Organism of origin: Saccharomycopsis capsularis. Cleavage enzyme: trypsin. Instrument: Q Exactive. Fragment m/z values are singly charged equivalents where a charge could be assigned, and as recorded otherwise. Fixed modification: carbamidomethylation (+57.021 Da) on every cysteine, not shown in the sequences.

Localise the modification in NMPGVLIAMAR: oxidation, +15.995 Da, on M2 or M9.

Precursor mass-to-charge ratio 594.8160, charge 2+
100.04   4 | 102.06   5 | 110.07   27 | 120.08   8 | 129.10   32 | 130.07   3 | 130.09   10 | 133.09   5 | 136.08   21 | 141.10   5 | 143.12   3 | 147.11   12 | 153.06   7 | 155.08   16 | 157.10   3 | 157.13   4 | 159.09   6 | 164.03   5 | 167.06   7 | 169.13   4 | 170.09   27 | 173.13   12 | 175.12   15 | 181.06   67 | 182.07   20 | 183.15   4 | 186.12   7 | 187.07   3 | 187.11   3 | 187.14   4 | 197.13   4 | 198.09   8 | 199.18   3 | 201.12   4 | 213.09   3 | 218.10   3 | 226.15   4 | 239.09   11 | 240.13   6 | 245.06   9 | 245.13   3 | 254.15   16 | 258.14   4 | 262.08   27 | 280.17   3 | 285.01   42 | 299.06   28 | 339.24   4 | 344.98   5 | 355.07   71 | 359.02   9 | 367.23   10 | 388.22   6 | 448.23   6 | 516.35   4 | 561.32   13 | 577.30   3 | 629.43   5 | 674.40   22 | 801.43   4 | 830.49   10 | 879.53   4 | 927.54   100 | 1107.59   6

The location is M2: NM[+15.9949]PGVLIAMAR. b2 at 262.08, y6 at 674.40 and y9 at 927.54 can be matched with the modification on M2, but not with it on M9.

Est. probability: 99%
Assignments:
y1 175.12
b2-CH4SO 198.09
b2-NH3 245.06
internal PGV 254.15
b2 262.08
internal PGVL 367.23
y4 448.23
y5 561.32
y6 674.40
y8 830.49
y9 927.54